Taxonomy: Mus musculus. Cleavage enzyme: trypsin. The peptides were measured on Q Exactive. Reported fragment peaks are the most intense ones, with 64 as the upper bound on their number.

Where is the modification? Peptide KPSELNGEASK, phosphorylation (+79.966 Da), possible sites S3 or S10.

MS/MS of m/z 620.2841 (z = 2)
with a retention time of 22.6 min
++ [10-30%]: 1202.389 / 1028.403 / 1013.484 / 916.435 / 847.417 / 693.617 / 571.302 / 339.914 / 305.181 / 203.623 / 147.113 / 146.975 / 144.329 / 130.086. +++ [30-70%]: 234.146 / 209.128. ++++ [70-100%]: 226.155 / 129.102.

Modification at S3 explains y2 at 234.146, y3 at 305.181 and y8 at 847.417; modification at S10 does not. The modification is assigned to S3: KPS(+79.97)ELNGEASK.

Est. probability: 99%
Interpreted peaks:
* 129.102 = y1-H2O
* 226.155 = b2
* 234.146 = y2
* 209.128 = b2-NH3
* 916.435 = y9-H3PO4
* 1013.484 = y10-H3PO4
* 147.113 = y1
* 571.302 = precursor-H3PO4²⁺
* 305.181 = y3
* 847.417 = y8
* 130.086 = y1-NH3